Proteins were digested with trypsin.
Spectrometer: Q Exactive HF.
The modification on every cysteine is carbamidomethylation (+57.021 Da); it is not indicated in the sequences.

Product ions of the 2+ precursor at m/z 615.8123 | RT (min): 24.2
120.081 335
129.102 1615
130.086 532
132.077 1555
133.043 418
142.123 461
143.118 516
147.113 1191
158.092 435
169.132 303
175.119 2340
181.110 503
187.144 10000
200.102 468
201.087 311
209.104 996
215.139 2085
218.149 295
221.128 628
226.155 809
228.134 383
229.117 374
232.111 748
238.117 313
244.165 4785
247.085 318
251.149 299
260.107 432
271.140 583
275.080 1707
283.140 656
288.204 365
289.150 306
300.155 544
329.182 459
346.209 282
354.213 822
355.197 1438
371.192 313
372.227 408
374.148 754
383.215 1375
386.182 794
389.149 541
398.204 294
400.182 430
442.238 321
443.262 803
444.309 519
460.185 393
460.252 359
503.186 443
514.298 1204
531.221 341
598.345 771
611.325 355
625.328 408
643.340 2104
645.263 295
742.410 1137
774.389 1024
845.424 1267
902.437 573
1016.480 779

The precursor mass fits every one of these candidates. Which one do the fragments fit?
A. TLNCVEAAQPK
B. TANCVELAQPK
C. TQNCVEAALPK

Option A: TLNCVEAAQPK.

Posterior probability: 0.99
Assignments:
- y1-H2O+, 129.102
- y1-NH3+, 130.086
- Imm-C(cam), 133.043
- y1+, 147.113
- a2+, 187.144
- int(AQ), 200.102
- int(EA), 201.087
- b2+, 215.139
- y2-H2O+, 226.155
- int(LN), 228.134
- int(VE), 229.117
- int(CV-CO), 232.111
- y2+, 244.165
- int(NC-CO), 247.085
- int(CV), 260.107
- int(AAQ), 271.140
- int(NC), 275.080
- int(VEA), 300.155
- b3+, 329.182
- y3-H2O+, 354.213
- y3-NH3+, 355.197
- int(VEAA), 371.192
- y3+, 372.227
- int(NCV), 374.148
- int(CVE), 389.149
- int(EAAQ), 400.182
- y4+, 443.262
- int(CVEA), 460.185
- y5+, 514.298
- y6-H2O+, 625.328
- y6+, 643.340
- y7+, 742.410
- y8+, 902.437
- y9+, 1016.480